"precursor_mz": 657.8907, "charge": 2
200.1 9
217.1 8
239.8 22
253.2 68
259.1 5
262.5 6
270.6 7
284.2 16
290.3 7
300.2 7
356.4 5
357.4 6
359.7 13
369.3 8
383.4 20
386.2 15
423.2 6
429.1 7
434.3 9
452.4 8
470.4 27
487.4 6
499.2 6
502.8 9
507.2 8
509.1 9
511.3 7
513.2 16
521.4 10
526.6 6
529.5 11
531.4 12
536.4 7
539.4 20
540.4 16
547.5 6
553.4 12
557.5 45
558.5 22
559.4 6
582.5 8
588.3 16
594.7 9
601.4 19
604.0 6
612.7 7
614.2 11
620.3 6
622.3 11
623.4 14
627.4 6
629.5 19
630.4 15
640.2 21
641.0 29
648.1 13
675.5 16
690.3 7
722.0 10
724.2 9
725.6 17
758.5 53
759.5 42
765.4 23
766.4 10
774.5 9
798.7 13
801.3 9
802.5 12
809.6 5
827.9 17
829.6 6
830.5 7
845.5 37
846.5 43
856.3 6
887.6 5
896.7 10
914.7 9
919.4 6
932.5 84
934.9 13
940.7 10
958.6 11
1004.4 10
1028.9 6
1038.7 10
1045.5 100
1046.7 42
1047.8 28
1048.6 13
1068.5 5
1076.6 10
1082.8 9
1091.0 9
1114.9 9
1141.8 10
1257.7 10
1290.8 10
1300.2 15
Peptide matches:
- RIVTSEEVIIR, probability 95%
Modified residues: none
Molecular formula: C57H103N17O18
Precursor mass error: +0.1 ppm
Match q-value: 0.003
Protein's organism: Rattus norvegicus
Order taken from the database: R1-I2, E7-V8, I9-R11
Fragment ions: b2-NH3 at 253.2, b3 at 369.3, y3-H2O at 383.4, b4-H2O at 452.4, b4 at 470.4, b5-H2O at 539.4, b5 at 557.5, y5 at 629.5, y6 at 758.5, y7 at 845.5, b8 at 914.7, y9 at 1045.5, y9+i at 1046.7

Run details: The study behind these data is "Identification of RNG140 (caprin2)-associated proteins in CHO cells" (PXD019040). Species: Rattus norvegicus. The study looks for proteins that associate with the RNA-binding protein RNG140 (caprin2), which is involved in translational regulation. CHO cells stably expressing GFP or RNG140-GFP were immunoprecipitated with anti-GFP, and the co-precipitated proteins were identified by mass spectrometry. Experimental condition: strain: CHO; material: cells; genotype: stable expression of RNG140-GFP; treatment: anti-GFP immunoprecipitation; extract: immunoprecipitate, in-gel trypsin digest. The proteins were cleaved with trypsin. Mass spectrometer used: LTQ Orbitrap Elite. Low-resolution MS/MS; allow 0.5 m/z on fragment masses.